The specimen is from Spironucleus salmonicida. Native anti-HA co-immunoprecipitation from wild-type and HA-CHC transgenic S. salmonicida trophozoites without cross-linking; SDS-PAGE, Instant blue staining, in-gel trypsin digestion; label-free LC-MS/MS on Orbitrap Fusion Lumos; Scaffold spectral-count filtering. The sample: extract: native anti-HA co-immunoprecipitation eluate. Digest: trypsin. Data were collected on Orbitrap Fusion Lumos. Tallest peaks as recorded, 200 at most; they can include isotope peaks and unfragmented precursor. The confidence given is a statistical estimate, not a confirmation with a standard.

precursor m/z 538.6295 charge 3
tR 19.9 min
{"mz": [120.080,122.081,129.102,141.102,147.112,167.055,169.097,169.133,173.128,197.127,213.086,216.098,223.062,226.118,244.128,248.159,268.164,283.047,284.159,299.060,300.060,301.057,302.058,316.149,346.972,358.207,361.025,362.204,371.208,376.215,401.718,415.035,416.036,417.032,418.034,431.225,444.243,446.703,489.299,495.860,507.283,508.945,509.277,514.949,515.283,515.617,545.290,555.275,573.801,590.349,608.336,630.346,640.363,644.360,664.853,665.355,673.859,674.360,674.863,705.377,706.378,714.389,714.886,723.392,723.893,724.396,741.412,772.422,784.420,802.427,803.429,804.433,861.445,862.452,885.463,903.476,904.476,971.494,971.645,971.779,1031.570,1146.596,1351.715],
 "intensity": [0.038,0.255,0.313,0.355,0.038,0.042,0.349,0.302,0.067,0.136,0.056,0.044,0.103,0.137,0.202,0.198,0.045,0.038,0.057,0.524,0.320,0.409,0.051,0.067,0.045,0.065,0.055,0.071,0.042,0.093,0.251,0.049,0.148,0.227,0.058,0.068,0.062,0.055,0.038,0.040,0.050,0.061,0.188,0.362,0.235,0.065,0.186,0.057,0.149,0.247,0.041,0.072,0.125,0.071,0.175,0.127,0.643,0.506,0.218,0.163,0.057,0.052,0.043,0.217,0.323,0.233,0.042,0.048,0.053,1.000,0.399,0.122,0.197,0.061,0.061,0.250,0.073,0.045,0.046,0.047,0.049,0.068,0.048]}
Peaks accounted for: 147.112 y1+, 248.159 y2+, 376.215 y3+, 489.299 y4+, 590.349 y5+, 705.377 y6+, 802.427 y7+, 401.718 y7++, 903.476 y8+, 1031.570 y9+, 1146.596 y10+, 573.801 y10++, 630.346 y11++, 673.859 y12++, 723.392 y13++, 514.949 y14+++, 169.097 b2+, 268.164 b3+, 129.102 y1-H2O+, 358.207 y3-H2O+, 784.420 y7-H2O+, 885.463 y8-H2O+, 507.283 y9-H2O++, 664.853 y12-H2O++, 714.389 y13-H2O++, 141.102 a2+, 169.133 internal PV-CO, 197.127 internal PV, 213.086 internal PD, 244.128 internal DK, 284.159 internal PVS, 316.149 internal SLD, 444.243 internal SLDK, 555.275 internal PDTIQ, 640.363 internal PVSLDK, 515.283 y14+++ iso1, 515.617 y14+++ iso2, 665.355 y12-H2O++ iso1, 674.360 y12++ iso1, 674.863 y12++ iso2, 706.378 y6+ iso1, 714.886 y13-H2O++ iso1, 723.893 y13++ iso1, 724.396 y13++ iso2, 803.429 y7+ iso1, 804.433 y7+ iso2, 904.476 y8+ iso1
Possible peptides:
  APVSLDKTPDTIQTK (confidence 0.99)
PTMs: none | Chemical formula: C70H120N18O25 | Monoisotopic mass: 1612.8672 Da | Precursor mass error: -0.3 ppm | Share of listed intensity explained: 69% | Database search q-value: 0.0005 | Protein: Dynein heavy chain (SS50377_12114, V6LU11) | Taxon: Spironucleus salmonicida | Order not fixed by the main ion series: none